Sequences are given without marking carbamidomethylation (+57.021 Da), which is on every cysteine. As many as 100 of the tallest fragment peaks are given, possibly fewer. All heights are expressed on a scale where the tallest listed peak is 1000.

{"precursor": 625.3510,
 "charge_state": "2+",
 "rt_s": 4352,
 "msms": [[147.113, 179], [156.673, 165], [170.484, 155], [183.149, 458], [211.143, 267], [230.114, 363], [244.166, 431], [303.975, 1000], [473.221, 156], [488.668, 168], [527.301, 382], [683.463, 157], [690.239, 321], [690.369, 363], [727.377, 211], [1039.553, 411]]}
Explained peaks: 147.113: y1; 244.166: y2; 527.301: y4; 727.377: y6; 1039.553: y9; 211.143: b2; 183.149: a2
Candidate sequences:
- PLAQLAEPWPK (99%)
Chemical formula: C60H92N14O15
Intensity explained: 45%
Source protein: Ribosomal protein S6 kinase (rps6ka1, A0AB32TB58)
Organism: Danio rerio
Precursor neutral mass: 1248.687 Da

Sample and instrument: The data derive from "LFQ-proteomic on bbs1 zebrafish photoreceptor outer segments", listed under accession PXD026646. Sample: Danio rerio. Experimental condition: material: photoreceptor outer segments (retina); genotype: wild type sibling; time: adult, 5 months; extract: sucrose gradient enriched outer segments. For digestion, trypsin was used. Recorded with HCD fragmentation (instrument: Q Exactive HF).